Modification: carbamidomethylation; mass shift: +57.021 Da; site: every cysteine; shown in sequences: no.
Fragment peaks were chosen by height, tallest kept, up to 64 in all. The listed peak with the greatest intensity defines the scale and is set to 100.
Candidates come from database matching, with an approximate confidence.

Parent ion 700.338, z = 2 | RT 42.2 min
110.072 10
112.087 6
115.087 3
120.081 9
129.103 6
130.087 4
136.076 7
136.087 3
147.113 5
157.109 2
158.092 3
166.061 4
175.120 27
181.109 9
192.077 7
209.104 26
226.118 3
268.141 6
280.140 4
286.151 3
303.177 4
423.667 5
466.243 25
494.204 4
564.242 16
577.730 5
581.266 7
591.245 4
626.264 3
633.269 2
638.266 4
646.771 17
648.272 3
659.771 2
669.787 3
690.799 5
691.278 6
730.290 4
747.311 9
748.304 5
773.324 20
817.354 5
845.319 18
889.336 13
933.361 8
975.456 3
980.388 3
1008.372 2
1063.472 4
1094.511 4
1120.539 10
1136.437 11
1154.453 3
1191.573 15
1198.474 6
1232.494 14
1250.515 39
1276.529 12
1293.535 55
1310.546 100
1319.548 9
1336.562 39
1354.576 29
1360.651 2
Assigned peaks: 110.07 immonium H | 120.08 immonium F | 129.10 y1-18 | 130.09 y1-17 | 147.11 y1 | 181.11 a2 | 209.10 b2 | 280.14 b3 | 975.46 b10 | 1120.54 y10 | 1191.57 y11
Top candidate: AHASTATIAEFMK with a sodium ion in place of a proton (+21.982 Da); the site is not settled 0.40
Neutral mass: 1398.661 Da

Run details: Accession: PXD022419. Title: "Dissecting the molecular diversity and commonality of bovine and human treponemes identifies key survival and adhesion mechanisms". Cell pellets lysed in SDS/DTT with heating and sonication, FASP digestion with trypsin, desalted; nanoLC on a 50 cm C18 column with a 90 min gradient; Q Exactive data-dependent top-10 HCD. Sample details: material: cell pellet. The peptides come from proteins digested with trypsin. The data come from Q Exactive.